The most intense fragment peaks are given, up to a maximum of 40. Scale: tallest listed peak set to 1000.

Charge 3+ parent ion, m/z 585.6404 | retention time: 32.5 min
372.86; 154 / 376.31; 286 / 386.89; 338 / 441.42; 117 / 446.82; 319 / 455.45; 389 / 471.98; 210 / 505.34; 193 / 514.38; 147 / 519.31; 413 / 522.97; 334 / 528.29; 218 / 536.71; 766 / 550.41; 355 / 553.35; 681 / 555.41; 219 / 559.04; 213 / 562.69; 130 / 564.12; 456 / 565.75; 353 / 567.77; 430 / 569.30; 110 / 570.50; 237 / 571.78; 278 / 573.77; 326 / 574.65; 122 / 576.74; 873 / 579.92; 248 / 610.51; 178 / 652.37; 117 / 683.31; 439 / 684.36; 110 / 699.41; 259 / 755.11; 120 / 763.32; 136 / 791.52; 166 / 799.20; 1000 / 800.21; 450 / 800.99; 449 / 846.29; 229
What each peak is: [(376.31, "y1 +K(tmt)"), (683.31, "y3 +FC(cam)"), (846.29, "y4 +Y"), (699.41, "y8++"), (514.38, "b2 +(tmt)-QR"), (386.89, "b4++ +EE"), (455.45, "b5++ +H"), (536.71, "b6++ +Y"), (610.51, "b7++ +F"), (579.92, "precursor-H2O+++"), (684.36, "y3 13C")]
First choice: (tmt)-QREEHYFC(cam)K(tmt) (almost certain, 99%)
Calculated mass: 1753.8976 Da
Precursor mass error: +1.0 ppm
Intensity explained: 27%
Bonds covered: 7 of 8
Source protein: ADP-ribose glycohydrolase MACROD1 (MACROD1, Q9BQ69)
Neutral mass: 1753.899 Da
Order not shown by the fragments: none

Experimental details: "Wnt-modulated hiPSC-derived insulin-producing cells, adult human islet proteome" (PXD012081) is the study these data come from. The sample analysed here came from Homo sapiens. The sample was digested using trypsin. Which instrument and fragmentation? Orbitrap Fusion and CID. Fragment m/z values are accurate only to about 0.5.